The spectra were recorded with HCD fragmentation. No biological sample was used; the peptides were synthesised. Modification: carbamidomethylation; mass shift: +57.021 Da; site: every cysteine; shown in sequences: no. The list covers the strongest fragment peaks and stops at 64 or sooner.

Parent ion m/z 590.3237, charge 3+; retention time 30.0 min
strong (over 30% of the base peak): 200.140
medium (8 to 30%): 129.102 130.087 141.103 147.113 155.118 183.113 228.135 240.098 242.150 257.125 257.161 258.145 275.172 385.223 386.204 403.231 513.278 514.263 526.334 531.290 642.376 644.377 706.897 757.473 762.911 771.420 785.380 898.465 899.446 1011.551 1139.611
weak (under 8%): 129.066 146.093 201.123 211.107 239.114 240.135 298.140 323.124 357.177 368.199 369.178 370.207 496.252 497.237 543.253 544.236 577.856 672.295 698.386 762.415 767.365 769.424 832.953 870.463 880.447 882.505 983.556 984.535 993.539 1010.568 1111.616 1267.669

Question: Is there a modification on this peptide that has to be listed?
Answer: No, there is none to report.

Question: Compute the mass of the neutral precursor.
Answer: By the relation M = (m/z − 1.00728) × 3, M is 1767.949 Da.

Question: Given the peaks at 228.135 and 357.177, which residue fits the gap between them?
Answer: Here the gap is 129.042, a match for glutamate (E) with its residue mass of 129.043.

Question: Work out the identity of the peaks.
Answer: 129.10 = y1-H2O | 130.09 = y1-NH3 | 147.11 = y1 | 200.14 = a2 | 211.11 = b2-NH3 | 228.14 = b2 | 242.15 = internal QI | 257.13 = internal QQ | 257.16 = y2-H2O | 258.15 = y2-NH3 | 275.17 = y2 | 357.18 = b3 | 370.21 = internal LQQ | 385.22 = y3-H2O | 386.20 = y3-NH3 | 403.23 = y3 | 513.28 = y4-H2O | 514.26 = y4-NH3 | 531.29 = y4 | 543.25 = internal EERQ | 544.24 = internal EEER | 577.86 = y9++ | 642.38 = y10++ | 644.38 = y5 | 698.39 = y11-NH3++ | 706.90 = y11++ | 762.42 = y12-H2O++ | 762.91 = y12-NH3++ | 771.42 = y12++

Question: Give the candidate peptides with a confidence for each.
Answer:
* NLEEERQILLQQQK	high